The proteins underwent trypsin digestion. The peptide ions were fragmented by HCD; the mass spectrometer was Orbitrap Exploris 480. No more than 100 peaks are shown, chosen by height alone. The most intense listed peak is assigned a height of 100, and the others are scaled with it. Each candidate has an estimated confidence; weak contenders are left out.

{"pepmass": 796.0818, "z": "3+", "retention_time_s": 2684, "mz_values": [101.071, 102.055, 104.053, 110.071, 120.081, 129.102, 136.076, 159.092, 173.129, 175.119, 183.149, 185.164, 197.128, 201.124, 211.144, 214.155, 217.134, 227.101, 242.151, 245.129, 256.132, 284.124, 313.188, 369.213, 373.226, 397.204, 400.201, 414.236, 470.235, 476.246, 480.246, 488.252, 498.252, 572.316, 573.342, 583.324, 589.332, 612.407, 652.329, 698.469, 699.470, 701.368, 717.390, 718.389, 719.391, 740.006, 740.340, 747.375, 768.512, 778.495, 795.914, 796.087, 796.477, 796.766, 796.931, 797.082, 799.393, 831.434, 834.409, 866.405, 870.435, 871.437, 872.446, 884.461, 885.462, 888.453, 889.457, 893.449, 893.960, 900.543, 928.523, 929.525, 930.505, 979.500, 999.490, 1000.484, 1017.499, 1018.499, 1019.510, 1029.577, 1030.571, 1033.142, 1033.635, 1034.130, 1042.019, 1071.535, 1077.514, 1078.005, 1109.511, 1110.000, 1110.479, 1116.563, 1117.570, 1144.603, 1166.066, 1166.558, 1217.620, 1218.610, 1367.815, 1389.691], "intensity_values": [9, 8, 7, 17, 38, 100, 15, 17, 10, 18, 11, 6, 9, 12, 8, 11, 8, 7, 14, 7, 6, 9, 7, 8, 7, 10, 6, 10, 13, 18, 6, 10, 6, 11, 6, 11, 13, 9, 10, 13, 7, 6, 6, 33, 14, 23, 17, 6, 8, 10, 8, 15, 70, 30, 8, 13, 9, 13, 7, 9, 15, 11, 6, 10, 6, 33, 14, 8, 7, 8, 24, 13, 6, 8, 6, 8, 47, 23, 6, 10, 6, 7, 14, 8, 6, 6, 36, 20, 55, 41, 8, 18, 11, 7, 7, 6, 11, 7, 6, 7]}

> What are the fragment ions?
y9 (1017.50) | y8 (888.45) | y9 iso1 (1018.50) | y4 (476.25) | y10 (1116.56) | y1 (175.12) | immonium W (159.09) | y8-H2O (870.44) | prec³⁺ (796.09) | y8 iso1 (889.46) | b4-H2O (470.24) | y7 (831.43) | y5 (589.33) | b2 (201.12) | y8-H2O iso1 (871.44) | y11 (1217.62) | y10 iso1 (1117.57) | b5-H2O (583.32) | b8 (884.46) | a2 (173.13) | b4 (488.25) | immonium Q (101.07) | int. PEG (284.12) | immonium E (102.06) | y17²⁺ (893.45) | y9-NH3 (1000.48) | y13 (1389.69) | y9 iso2 (1019.51) | b8 iso1 (885.46) | y9-H2O (999.49) | y6 (717.39) | y8-H2O iso2 (872.45)

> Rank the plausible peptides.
{"LSWTLPEGITATVEGNQLSVDR": "firm"}
Probably co-isolated: DAKVDAAAGAFVPFKLVLPLKTPIPVNFNK, 4+, precursor 795.96. Ions: b4 (414.24) | y6 (718.39) | b9 (799.39) | y8 (928.52) | y9 (1029.58) | y12 (1367.82)